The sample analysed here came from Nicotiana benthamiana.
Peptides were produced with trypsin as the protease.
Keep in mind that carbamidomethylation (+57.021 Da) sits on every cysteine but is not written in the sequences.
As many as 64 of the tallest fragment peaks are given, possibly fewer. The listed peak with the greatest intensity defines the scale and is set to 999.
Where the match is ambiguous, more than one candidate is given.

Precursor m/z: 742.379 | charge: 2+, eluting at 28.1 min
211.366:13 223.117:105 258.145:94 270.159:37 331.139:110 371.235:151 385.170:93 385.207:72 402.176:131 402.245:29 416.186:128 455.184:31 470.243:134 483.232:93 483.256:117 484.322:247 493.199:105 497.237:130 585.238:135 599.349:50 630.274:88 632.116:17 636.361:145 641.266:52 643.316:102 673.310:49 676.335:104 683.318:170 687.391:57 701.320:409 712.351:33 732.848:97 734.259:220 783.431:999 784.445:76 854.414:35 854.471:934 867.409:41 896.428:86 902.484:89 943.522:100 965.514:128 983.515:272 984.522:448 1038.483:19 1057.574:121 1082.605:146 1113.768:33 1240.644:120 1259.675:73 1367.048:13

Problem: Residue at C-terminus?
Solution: R = arginine.

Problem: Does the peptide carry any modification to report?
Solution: No, nothing to report.

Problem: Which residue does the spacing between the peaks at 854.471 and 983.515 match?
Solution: The match is glutamate (E): gap 129.044, residue mass 129.043.

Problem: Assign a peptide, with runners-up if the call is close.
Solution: GWSAVEAPSDIPVR - firm, 99%

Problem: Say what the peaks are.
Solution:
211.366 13 none
223.117 105 none
258.145 94 int(SAV)
270.159 37 none
331.139 110 b3
371.235 151 y3
385.170 93 int(EAPS)
385.207 72 none
402.176 131 b4
402.245 29 none
416.186 128 none
455.184 31 none
470.243 134 none
483.232 93 b5-H2O
483.256 117 y9-H2O^2
484.322 247 y4
493.199 105 none
497.237 130 none
585.238 135 none
599.349 50 y5
630.274 88 none
632.116 17 none
636.361 145 none
641.266 52 none
643.316 102 none
673.310 49 none
676.335 104 none
683.318 170 b7-H2O
687.391 57 none
701.320 409 b7
712.351 33 none
732.848 97 none
734.259 220 none
783.431 999 y7
784.445 76 none
854.414 35 none
854.471 934 y8
867.409 41 b9-H2O
896.428 86 none
902.484 89 none
943.522 100 none
965.514 128 y9-H2O
983.515 272 y9
984.522 448 none
1038.483 19 none
1057.574 121 none
1082.605 146 none
1113.768 33 none
1240.644 120 y12
1259.675 73 none
1367.048 13 none